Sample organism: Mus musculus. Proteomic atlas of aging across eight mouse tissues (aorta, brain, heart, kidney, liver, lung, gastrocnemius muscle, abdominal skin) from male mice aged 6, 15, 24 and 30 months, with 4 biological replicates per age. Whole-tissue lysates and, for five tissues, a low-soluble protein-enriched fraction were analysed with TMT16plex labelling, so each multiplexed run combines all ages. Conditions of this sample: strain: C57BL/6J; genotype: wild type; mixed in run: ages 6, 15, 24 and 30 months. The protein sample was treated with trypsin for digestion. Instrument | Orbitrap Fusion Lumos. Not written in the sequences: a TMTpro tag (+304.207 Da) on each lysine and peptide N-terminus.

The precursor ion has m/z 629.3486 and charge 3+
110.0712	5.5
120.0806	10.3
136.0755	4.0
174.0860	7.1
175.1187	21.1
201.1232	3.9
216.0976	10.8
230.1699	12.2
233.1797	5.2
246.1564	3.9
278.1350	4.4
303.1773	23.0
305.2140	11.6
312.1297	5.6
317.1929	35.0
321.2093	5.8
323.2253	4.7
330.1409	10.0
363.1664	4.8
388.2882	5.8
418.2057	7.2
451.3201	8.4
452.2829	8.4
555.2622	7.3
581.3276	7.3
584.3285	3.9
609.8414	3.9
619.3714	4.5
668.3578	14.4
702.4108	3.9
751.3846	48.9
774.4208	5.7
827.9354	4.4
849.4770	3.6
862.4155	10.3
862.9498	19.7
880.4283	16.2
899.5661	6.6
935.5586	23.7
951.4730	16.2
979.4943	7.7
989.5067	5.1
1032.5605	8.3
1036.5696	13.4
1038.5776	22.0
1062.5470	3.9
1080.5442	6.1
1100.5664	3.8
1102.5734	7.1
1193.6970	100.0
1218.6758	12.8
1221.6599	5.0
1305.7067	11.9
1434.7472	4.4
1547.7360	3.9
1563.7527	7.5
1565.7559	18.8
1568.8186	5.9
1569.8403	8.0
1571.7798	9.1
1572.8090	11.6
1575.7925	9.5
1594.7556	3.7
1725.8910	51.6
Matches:
* FESPADAKDAAR, secure
Formula: C70[13C]14H134N18[15N]4O26 | Precursor mass error: +2.6 ppm | Matched intensity: 26% | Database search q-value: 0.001 | Termini: one end was not made by the enzyme
Assigned peaks: 175.1187: y1, 246.1564: y2, 317.1929: y3, 935.5586: y6, 1218.6758: y9, 609.8414: y9^2+, 1305.7067: y10, 1434.7472: y11, 452.2829: b1, 581.3276: b2, 668.3578: b3, 951.4730: b6, 1569.8403: b9, 619.3714: int DAK, 120.0806: immonium F, 305.2140: whole tag